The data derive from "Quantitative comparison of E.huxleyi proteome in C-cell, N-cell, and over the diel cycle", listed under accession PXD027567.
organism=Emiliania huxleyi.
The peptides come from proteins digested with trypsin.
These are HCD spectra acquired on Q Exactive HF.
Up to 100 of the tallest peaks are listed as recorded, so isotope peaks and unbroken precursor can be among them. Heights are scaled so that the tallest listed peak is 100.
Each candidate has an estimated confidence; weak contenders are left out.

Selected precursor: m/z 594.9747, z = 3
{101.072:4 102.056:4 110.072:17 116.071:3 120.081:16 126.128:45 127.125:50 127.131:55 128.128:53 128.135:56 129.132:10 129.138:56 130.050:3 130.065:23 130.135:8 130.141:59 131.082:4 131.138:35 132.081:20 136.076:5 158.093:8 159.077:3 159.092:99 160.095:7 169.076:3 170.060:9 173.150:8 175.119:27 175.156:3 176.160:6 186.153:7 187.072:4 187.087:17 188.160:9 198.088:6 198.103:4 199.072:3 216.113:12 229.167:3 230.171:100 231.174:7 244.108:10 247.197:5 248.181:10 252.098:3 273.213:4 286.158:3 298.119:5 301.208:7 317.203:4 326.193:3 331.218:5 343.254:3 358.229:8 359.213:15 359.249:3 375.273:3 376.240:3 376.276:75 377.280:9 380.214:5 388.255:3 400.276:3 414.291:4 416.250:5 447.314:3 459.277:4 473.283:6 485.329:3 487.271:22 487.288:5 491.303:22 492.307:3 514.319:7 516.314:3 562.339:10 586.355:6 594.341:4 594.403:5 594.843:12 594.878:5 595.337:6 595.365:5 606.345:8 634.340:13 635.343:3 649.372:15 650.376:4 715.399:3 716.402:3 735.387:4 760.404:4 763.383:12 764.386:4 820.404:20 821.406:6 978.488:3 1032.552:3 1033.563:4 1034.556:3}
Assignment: (+229.16)-EQFEGWQSADK(+229.16) (very strong)
Elemental formula: C74[13C]8H121N17[15N]2O25
Precursor mass error: +1.8 ppm
Protein: Light harvesting protein (Lhcf46_1, R1DB89)
Species: Emiliania huxleyi
Peak labels: 230.171 -> whole tag | 159.092 -> immonium W | 376.276 -> y1 | 130.141 -> reporter ion | 128.135 -> reporter ion | 129.138 -> reporter ion | 127.131 -> reporter ion | 128.128 -> reporter ion | 127.125 -> reporter ion | 126.128 -> reporter ion | 131.138 -> reporter ion | 487.271 -> b2 | 491.303 -> y2 | 820.404 -> b5 | 120.081 -> immonium F | 649.372 -> y4 | 359.213 -> b1 | 634.340 -> b3 | 216.113 -> int GW-CO | 763.383 -> b4 | 562.339 -> y3 | 244.108 -> int GW | 129.132 -> reporter ion | 377.280 -> y1 iso1 | 130.135 -> reporter ion | 606.345 -> a3 | 231.174 -> whole tag iso1 | 160.095 -> immonium W iso1 | 821.406 -> b5 iso1 | 331.218 -> a1 | 380.214 -> y5-H2O^2+ | 131.082 -> int SA-CO | 102.056 -> immonium E | 650.376 -> y4 iso1 | 101.072 -> immonium Q | 760.404 -> y5-NH3 | 187.072 -> int EG | 459.277 -> a2 | 735.387 -> a4 | 764.386 -> b4 iso1 | 159.077 -> int SA | 359.249 -> y1-NH3 | 492.307 -> y2 iso1 | 635.343 -> b3 iso1